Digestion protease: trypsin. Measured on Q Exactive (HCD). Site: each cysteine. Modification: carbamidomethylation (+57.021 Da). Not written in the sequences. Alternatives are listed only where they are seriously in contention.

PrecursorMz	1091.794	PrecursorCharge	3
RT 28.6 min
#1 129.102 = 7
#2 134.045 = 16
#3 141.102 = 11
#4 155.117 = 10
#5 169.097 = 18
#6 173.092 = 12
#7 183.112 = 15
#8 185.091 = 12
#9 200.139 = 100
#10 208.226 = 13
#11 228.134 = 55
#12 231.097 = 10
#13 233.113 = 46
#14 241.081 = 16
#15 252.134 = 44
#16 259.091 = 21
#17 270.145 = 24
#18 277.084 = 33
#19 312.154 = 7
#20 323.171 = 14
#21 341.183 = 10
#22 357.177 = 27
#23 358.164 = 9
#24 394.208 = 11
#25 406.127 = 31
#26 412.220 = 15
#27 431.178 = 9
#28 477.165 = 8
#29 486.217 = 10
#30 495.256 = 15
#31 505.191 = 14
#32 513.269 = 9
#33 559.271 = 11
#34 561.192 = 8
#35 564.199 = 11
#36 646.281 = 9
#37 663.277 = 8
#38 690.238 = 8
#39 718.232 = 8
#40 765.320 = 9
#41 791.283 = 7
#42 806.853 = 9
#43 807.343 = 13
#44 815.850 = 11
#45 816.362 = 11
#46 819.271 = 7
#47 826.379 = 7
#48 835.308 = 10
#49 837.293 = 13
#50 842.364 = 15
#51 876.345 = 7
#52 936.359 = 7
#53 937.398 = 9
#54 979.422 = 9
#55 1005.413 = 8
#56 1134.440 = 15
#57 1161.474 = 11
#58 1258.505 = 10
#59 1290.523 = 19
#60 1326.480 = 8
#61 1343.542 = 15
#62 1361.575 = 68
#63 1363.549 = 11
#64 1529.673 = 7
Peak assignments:
y1+	134.05
internal AP-CO	141.10
internal AP	169.10
internal AT	173.09
a2+	200.14
b2+	228.13
internal TE	231.10
y2+	233.11
internal EE-H2O	241.08
internal PAT-H2O	252.13
internal EE	259.09
internal PAT	270.15
internal M[Oxidation]E	277.08
internal APAT	341.18
b3+	357.18
internal M[Oxidation]EE	406.13
internal PATAA	412.22
internal TEEA	431.18
internal AM[Oxidation]EE	477.17
b4+	486.22
internal M[Oxidation]EEV	505.19
internal PATAAT	513.27
b14++	765.32
b15-H2O++	806.85
b15-NH3++	807.34
b15++	815.85
b16-H2O++	842.36
b19-NH3++	979.42
y11-CH4SO+	1134.44
b10+	1161.47
b11+	1290.52
b12-H2O+	1343.54
b12+	1361.58
b14+	1529.67
Peptide call: NIEEDDSKTEEAPATAATTTETGDSAM[Oxidation]EEVD (prob. 90%)
Modified residues: oxidation on M27
Elemental formula: C129H205N33O64S
Theoretical neutral mass: 3272.3522 Da
Explained intensity: 72%
Bonds covered: 10 of 30
Precursor neutral mass: 3272.360 Da
Cleavage: one end was not made by the enzyme
Order taken from the database: N1-I2, D5-E10, P13-A14, A16-E29